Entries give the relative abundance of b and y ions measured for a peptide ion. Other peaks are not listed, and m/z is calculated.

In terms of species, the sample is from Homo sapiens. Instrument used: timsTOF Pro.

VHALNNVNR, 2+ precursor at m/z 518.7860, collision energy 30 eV
* [237.135,0.84] = b2
* [289.162,0.30] = y2
* [308.172,0.43] = b3
* [502.273,0.37] = y4
* [535.299,0.25] = b5
* [616.316,0.42] = y5
* [649.342,0.16] = b6
* [729.400,0.73] = y6
* [800.437,1.00] = y7
* [937.496,0.32] = y8

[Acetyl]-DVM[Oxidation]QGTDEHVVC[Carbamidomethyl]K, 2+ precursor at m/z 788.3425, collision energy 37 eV
* [307.143,0.92] = y2
* [406.212,0.49] = y3
* [505.280,0.78] = y4
* [642.339,1.00] = y5
* [771.382,0.55] = y6
* [987.456,0.96] = y8
* [1044.478,0.96] = y9
* [1429.572,0.68] = b12

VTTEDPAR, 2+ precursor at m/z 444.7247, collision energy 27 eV
* [343.209,0.67] = y3
* [458.236,0.47] = y4
* [587.278,0.53] = y5
* [688.326,0.87] = y6
* [789.374,1.00] = y7

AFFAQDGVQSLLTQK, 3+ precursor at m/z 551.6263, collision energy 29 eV
* [376.219,0.59] = y3
* [437.218,0.51] = b4
* [489.303,0.47] = y4
* [565.277,0.06] = b5
* [602.387,0.53] = y5
* [680.304,0.40] = b6
* [689.419,1.00] = y6
* [737.325,0.47] = b7
* [817.478,0.33] = y7
* [836.394,0.43] = b8
* [973.568,0.18] = y9

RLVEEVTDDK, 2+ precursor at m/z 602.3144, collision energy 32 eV
* [262.140,0.36] = y2
* [478.214,0.58] = y4
* [498.303,0.89] = b4
* [627.346,0.58] = b5
* [706.325,0.87] = y6
* [726.414,0.42] = b6
* [827.462,0.80] = b7
* [934.436,0.14] = y8
* [942.489,1.00] = b8
* [1057.516,0.52] = b9

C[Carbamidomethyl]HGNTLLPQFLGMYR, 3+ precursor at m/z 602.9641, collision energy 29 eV
* [298.097,0.12] = b2
* [447.219,0.18] = b8²⁺
* [469.161,0.16] = b4
* [469.223,0.19] = y3
* [506.258,0.36] = y8²⁺
* [511.248,0.42] = b9²⁺
* [526.244,0.31] = y4
* [562.800,0.19] = y9²⁺
* [570.209,0.28] = b5
* [639.328,0.12] = y5
* [641.324,0.16] = b11²⁺
* [683.293,1.00] = b6
* [786.397,0.56] = y6
* [796.377,0.86] = b7
* [914.455,0.12] = y7
* [1011.508,0.34] = y8
* [1021.488,0.23] = b9
* [1168.557,0.19] = b10